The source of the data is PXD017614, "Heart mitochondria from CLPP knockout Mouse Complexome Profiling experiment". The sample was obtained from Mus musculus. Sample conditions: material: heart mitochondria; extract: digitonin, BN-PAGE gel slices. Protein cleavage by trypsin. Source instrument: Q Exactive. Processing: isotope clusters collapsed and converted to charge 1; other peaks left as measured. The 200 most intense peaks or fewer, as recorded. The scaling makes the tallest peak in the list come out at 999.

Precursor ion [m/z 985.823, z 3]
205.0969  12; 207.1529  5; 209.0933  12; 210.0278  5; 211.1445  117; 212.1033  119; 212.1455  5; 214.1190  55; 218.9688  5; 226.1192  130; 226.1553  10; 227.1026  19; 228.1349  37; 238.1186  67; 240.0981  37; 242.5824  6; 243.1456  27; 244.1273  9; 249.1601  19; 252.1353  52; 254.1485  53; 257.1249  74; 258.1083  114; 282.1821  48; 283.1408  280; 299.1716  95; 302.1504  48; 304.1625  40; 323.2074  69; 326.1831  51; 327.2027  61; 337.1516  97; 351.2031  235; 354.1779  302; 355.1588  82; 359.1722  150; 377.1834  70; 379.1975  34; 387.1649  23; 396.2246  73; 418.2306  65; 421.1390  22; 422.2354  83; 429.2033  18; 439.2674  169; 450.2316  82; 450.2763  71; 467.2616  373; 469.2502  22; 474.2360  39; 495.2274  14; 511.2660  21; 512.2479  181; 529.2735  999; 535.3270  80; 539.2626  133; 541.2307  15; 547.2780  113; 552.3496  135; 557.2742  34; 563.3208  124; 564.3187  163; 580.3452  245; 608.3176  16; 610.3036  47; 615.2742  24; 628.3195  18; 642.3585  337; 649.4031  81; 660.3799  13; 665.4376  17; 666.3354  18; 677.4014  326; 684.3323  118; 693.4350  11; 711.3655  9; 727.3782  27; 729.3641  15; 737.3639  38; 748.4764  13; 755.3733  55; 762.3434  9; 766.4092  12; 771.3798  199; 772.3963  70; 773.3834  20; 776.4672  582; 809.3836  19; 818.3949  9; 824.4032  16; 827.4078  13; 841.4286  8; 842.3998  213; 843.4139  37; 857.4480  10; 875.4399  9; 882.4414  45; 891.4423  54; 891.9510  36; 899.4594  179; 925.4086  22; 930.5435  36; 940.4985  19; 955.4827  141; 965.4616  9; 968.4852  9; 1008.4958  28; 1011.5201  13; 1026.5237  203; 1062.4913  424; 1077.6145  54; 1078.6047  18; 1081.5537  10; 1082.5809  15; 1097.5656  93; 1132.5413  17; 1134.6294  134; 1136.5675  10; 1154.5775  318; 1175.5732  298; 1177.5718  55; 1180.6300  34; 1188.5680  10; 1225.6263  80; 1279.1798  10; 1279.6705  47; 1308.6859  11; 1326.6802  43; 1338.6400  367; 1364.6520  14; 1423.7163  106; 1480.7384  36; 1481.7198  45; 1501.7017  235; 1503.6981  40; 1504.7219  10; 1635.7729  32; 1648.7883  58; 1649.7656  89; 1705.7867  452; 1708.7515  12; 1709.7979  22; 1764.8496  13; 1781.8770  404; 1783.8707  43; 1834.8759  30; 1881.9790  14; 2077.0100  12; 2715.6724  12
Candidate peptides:
1. LPANALLGEENKGFYYLM[Dioxidation]QELPQER - good
Formula: C132H203N33O42S | Share of listed intensity explained: 47% | Backbone bonds with an ion: 15 of 24 | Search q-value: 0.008 | Precursor neutral mass: 2954.447 Da | Residues whose order the peaks leave open: L1-P2, G8-K12, G13-F14, Q19-E20, P22-Q23, E24-R25
Annotation: b(2) 211.1445; b(2) isotope 212.1455; ANA internal 257.1249; b(3) 282.1821; PAN internal 283.1408; NAL internal 299.1716; y(2) 304.1625; PQE-H2O internal 337.1516; PANA internal 354.1779; PQE internal 355.1588; b(4)-NH3 379.1975; b(4) 396.2246; M[Dioxidation]QE internal 421.1390; a(5) 439.2674; y(7)++ 450.2316; b(5) 467.2616; y(4)-H2O 511.2660; y(4)-NH3 512.2479; y(4) 529.2735; a(6) 552.3496; b(6)-NH3 563.3208; b(6) 580.3452; y(5) 642.3585; a(7) 665.4376; b(7) 693.4350; y(7)-NH3 882.4414; y(7) 899.4594; y(15)-H2O++ 965.4616; y(8) 1062.4913; y(9) 1175.5732; y(19)++ 1188.5680; y(10) 1338.6400; y(23)-NH3++ 1364.6520; y(11) 1501.7017; y(13) 1705.7867